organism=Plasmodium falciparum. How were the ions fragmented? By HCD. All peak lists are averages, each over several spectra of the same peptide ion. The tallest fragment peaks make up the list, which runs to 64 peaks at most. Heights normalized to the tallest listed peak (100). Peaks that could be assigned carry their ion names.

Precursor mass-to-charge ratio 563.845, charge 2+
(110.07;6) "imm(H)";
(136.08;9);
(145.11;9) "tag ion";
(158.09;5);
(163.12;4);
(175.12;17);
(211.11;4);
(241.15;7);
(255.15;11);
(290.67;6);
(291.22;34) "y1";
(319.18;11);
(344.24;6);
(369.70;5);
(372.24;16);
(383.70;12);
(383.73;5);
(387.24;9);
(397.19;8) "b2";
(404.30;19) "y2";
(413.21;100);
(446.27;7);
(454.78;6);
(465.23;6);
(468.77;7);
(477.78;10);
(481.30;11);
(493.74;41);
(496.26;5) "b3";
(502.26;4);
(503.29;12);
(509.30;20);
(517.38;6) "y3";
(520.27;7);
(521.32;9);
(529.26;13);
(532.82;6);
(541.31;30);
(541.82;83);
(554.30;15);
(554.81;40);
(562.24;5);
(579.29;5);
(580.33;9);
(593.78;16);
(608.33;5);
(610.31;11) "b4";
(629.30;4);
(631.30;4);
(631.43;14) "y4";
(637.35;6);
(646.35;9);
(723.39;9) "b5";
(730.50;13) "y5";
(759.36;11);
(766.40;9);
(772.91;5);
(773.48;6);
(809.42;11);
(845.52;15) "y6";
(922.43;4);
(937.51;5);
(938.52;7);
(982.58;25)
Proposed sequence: (+144.10)-HDVNIIK(+144.10)
Confidence: 99%
Modifications: an iTRAQ 4-plex tag on the N-terminus and an iTRAQ 4-plex tag on K7
Formula: C45[13C]6H87N13[15N]2O13
Monoisotopic mass: 1125.6750 Da
Explained intensity: 17%
Backbone bonds with an ion: 6 of 6
From protein: Uncharacterized protein PF3D7_1120000 (PF11_0207, Q8IIG7)
Organism: Plasmodium falciparum
Stretches of unproven order: none